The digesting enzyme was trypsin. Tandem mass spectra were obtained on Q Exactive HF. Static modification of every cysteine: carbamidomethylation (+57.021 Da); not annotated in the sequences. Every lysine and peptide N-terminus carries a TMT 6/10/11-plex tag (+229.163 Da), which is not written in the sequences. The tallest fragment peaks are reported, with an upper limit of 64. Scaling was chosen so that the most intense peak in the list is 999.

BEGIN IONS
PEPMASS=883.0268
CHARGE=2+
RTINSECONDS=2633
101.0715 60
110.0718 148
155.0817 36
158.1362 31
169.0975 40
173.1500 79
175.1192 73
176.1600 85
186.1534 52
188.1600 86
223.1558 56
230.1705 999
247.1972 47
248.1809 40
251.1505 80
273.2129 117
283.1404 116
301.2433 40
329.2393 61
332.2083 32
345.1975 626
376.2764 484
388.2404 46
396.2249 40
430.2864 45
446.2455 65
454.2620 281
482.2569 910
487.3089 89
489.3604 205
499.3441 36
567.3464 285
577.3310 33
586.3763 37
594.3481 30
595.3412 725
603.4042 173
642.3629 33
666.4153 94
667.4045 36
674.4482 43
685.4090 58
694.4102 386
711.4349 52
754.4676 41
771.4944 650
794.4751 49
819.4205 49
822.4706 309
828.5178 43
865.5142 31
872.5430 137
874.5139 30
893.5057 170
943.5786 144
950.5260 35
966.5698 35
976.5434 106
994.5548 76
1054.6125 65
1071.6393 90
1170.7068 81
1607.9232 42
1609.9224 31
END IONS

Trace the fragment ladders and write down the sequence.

At charge 2+, a precursor m/z of 883.0268 gives a neutral mass of 1764.039 Da.

y series read C-terminus first; origin at water plus a proton (19.018):
y1 376.2764: +357.2586 = K(+229.16)
y2 489.3604: +113.0840 = L/I
y3 603.4042: +114.0438 = N
y4 674.4482: +71.0440 = A
y5 771.4944: +97.0462 = P
y6 872.5430: +101.0486 = T
y7 943.5786: +71.0356 = A
y8 1071.6393: +128.0607 = Q
y9 1170.7068: +99.0675 = V
How far from the last y ion to MH+? 594.34 = an open gap

With a proton (1.007) as the starting point, the b ladder from the N-terminus reads:
b1 345.1975: +344.1902 = D with the terminal +229.16
b2 482.2569: +137.0594 = H
b3 595.3412: +113.0843 = L/I
b4 694.4102: +99.0690 = V
b5 822.4706: +128.0604 = Q
b6 893.5057: +71.0351 = A
b7 994.5548: +101.0491 = T

The peptide assignment is DHLVQATPANLK, for which the calculated mass is 1764.030 Da. Caveat: nothing in these steps tells L from I.

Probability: 99%
Identified fragments:
y1	376.2764
y2	489.3604
y3	603.4042
y4	674.4482
y5	771.4944
y6	872.5430
y7	943.5786
y8	1071.6393
y9	1170.7068
b1	345.1975
b2	482.2569
b3	595.3412
b4	694.4102
b5	822.4706
b6	893.5057
b7	994.5548
y3-17	586.3763
y5-17	754.4676
y8-17	1054.6125
b3-18	577.3310
b7-18	976.5434
a2	454.2620
a3	567.3464
a4	666.4153
a5	794.4751
a6	865.5142
precursor-17^2	874.5139
internal-PA	169.0975
internal-HL-28	223.1558
internal-HL	251.1505
internal-PAN	283.1404
internal-PANL	396.2249
Imm-Q	101.0715
Imm-H	110.0718
whole tag	230.1705